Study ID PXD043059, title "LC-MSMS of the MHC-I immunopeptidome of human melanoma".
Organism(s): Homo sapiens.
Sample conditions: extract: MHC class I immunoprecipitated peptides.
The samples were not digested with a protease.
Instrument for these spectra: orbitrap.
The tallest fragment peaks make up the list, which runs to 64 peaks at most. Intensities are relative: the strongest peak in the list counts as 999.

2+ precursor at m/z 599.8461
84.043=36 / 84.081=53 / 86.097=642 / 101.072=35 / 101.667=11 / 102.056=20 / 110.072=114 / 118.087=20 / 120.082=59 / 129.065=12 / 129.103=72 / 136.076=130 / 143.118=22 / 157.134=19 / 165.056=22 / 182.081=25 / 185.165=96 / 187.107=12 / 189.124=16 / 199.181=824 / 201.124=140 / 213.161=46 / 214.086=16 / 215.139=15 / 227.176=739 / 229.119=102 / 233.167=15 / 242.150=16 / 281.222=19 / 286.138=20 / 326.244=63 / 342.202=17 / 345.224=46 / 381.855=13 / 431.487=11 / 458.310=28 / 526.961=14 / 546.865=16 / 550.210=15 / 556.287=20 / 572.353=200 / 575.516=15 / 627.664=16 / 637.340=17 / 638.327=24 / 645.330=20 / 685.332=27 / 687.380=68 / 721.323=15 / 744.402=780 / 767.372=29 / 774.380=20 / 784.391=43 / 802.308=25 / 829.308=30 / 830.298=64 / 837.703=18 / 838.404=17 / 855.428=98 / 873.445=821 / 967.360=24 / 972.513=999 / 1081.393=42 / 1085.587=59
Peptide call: LLVEGDNLRAV 99%
Mods: none; Molecular formula: C52H91N15O17; Calculated monoisotopic mass: 1197.6717 Da; Matched intensity: 82%; Taxon: Homo sapiens; Neutral mass: 1197.678 Da
Annotation: 84.043 [imm. E-H2O] | 86.097 [imm. L/I] | 102.056 [imm. E] | 118.087 [y1] | 185.165 [internal LV-CO] | 189.124 [y2] | 199.181 [a2] | 201.124 [internal VE-CO] | 213.161 [internal LV] | 227.176 [b2] | 229.119 [internal VE] | 286.138 [internal VEG] | 326.244 [b3] | 342.202 [internal LVE] | 345.224 [y3] | 458.310 [y4] | 572.353 [y5] | 687.380 [y6] | 744.402 [y7] | 855.428 [y8-H2O] | 873.445 [y8] | 972.513 [y9]